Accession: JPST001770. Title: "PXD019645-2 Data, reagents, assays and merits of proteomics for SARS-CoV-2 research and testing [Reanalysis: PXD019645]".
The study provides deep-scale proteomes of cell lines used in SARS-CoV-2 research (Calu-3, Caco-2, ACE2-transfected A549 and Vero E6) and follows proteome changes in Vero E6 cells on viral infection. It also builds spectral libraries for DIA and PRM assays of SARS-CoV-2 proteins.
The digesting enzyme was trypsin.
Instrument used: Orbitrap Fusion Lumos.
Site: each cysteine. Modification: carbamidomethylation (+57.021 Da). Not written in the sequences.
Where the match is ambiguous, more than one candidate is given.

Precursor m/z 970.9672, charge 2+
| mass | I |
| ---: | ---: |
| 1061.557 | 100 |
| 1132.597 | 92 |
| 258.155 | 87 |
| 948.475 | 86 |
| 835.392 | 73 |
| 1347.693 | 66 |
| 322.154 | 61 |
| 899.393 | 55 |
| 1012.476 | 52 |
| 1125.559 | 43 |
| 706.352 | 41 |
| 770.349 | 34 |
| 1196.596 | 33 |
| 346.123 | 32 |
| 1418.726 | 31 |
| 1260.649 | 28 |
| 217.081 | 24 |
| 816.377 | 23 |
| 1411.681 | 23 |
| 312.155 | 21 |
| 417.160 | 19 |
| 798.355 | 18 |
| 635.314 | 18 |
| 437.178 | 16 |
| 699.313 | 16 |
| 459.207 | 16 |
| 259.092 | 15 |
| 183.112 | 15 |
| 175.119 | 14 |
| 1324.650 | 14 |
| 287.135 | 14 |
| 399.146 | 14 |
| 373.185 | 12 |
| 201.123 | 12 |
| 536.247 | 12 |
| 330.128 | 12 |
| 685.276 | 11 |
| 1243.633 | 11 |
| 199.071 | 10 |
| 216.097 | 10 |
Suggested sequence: LSEEASQALIEAYVDM(+15.99)R
Confidence: firm, 99%
Alternatives: none
Error: +0.1 ppm | Intensity explained: 97% | Cleavages seen: 14 of 16 | Order taken from the database: L1-S2
Fragment matches: y1 at 175.119 | b2-H2O at 183.112 | internal SE-H2O at 199.071 | b2 at 201.123 | internal SQ at 216.097 | internal SE at 217.081 | y2-CH4SO at 258.155 | internal EE at 259.092 | internal ASQ at 287.135 | b3-H2O at 312.155 | y2 at 322.154 | internal EEA at 330.128 | internal SEE at 346.123 | y3-CH4SO at 373.185 | internal SEEA at 417.160 | y3 at 437.178 | b4 at 459.207 | y4 at 536.247 | y5-CH4SO at 635.314 | y5 at 699.313 | y12++ at 706.352 | y6 at 770.349 | b8-H2O at 798.355 | b8 at 816.377 | y7-CH4SO at 835.392 | y7 at 899.393 | y8-CH4SO at 948.475 | y8 at 1012.476 | y9-CH4SO at 1061.557 | y9 at 1125.559 | y10-CH4SO at 1132.597 | y10 at 1196.596 | y11-CH4SO at 1260.649 | y11 at 1324.650 | y12-CH4SO at 1347.693 | y12 at 1411.681 | y13-CH4SO at 1418.726